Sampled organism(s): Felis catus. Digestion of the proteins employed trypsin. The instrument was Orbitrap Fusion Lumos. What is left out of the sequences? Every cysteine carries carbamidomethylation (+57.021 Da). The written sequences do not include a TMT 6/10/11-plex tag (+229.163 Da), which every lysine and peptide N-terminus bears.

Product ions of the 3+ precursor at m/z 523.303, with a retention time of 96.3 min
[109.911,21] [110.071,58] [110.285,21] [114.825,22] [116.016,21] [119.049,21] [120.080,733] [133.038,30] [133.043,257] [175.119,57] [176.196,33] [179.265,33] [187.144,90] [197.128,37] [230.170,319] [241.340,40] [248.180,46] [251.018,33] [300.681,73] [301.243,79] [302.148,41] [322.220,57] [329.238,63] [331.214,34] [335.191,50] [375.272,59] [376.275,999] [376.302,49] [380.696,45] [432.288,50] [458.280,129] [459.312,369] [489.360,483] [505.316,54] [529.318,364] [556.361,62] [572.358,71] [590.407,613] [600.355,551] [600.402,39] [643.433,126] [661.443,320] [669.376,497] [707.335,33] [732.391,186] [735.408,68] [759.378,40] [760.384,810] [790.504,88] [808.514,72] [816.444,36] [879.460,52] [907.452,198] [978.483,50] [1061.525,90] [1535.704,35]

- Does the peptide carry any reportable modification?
  No, there is none to report.

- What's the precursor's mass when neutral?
  Computed: 1566.887 Da. Method: (m/z − 1.00728) × 3.

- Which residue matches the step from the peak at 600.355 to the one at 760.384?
  The gap comes to 160.029. The residue that fits is cysteine (C) with carbamidomethylation, residue mass 160.031.

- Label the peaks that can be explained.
  376.275 y(1) +K, 489.360 y(2) +I, 590.407 y(3) +T, 661.443 y(4) +A, 808.514 y(5) +F, 329.238 b(1) +V, 458.280 b(2) +E, 529.318 b(3) +A, 600.355 b(4) +A, 760.384 b(5) +C, 907.452 b(6) +F, 978.483 b(7) +A, 643.433 y(4)-H2O, 322.220 y(4)-H2O++, 790.504 y(5)-H2O, 1061.525 b(8)-H2O, 301.243 a(1), 572.358 a(4), 732.391 a(5), 879.460 a(6), 120.080 imm(F), 133.043 imm(C(cam)), 230.170 intact tag

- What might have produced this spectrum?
    VEAACFATIK (almost certain, 99%)

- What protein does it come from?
  Isocitrate dehydrogenase [NAD] subunit, mitochondrial (IDH3A, A0ABI7Z6N7), residues 327 to 336.

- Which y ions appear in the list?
  y1, y2, y3, y4 and y5.

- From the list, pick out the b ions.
  b1, b2, b3, b4, b5, b6 and b7.